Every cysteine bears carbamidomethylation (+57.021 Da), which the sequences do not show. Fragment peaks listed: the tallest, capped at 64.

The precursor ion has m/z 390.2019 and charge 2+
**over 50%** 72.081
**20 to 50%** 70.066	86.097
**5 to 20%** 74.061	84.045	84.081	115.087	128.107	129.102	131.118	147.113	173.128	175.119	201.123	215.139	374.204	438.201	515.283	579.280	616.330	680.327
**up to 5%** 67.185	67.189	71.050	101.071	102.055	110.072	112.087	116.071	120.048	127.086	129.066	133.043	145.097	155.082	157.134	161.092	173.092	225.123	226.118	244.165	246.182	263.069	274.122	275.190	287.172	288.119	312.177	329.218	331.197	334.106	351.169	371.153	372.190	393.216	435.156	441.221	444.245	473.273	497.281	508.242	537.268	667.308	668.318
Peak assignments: 72.081 is imm(V) | 173.128 is a(2) | 129.102 is y(1)-H2O | 616.330 is y(6)-CH4SO | 74.061 is imm(T) | 147.113 is y(1) | 515.283 is y(5)-CH4SO | 84.081 is imm(K-NH3) | 579.280 is y(5) | 680.327 is y(6) | 201.123 is b(2) | 334.106 is internal ADM[+15.9949] | 246.182 is y(2) | 508.242 is y(4) | 329.218 is y(3)-CH4SO | 288.119 is internal TAD | 393.216 is y(3) | 244.165 is a(3) | 444.245 is y(4)-CH4SO | 435.156 is internal TADM[+15.9949]
Suggested sequence: VTADM[+15.9949]VK
Estimated probability: 99%
Modifications: oxidation on M5 | Chemical formula: C32H58N8O12S | Calculated mass: 778.3895 Da | Precursor mass error: -0.3 ppm | Matched intensity: 53% | Cleavages seen: 6 of 6 | Protein: Laminin subunit beta-1 (LAMB1, A0A8C0PGS7) | Position in protein: 1731-1737 | Species: Canis lupus | Precursor neutral mass: 778.389 Da | Order taken from the database: none

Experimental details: The sample comes from Canis lupus familiaris. Experimental condition: strain: adipose-derived mesenchymal stem cells; material: secretome (conditioned culture medium); health: healthy donor; medium: serum-free DMEM low glucose, 48 h; extract: TCA/deoxycholate protein precipitation, trypsin digest. The peptides result from digestion with trypsin. Instrument = Q Exactive Plus.